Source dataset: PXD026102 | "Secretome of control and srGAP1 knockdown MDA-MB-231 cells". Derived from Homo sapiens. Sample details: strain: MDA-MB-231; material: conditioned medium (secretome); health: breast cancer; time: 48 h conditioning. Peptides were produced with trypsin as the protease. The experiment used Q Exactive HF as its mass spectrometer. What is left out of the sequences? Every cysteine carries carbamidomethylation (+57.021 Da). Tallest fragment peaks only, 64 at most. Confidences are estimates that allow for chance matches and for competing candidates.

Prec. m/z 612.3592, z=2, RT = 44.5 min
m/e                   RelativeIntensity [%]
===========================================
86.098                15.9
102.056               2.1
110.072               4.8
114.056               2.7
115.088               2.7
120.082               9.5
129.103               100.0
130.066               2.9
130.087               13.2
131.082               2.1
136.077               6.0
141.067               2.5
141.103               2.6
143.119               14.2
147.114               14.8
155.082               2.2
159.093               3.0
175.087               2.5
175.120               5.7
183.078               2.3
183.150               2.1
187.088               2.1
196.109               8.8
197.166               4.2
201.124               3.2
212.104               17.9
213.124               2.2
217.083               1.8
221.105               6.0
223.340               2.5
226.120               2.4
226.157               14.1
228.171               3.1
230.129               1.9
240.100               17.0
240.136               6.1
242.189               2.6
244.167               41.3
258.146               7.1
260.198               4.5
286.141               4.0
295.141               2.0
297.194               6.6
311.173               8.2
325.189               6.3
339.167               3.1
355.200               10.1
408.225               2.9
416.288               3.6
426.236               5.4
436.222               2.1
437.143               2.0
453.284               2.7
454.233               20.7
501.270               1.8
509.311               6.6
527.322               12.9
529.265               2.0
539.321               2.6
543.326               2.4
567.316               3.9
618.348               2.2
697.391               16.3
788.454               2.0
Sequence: [Formyl]-TGVKLPGGLEPK 20%; alternatively TGVK[Formyl]LPGGLEPK 10%
The fragments leave the site open.
Precursor neutral mass: 1222.704 Da
Labelled peaks, taking the likeliest candidate: {"y1-H2O": 129.10, "y2": 244.17, "int PGGLE": 454.23, "int PGG": 212.10, "y7": 697.39, "imm L/I": 86.10, "y1": 147.11, "y2-H2O": 226.16, "y1-NH3": 130.09, "b5": 527.32, "y3-H2O": 355.20, "a3": 258.15, "b5-H2O": 509.31, "int LPGG": 325.19, "b3": 286.14, "y11-NH3++": 539.32, "a1": 102.06}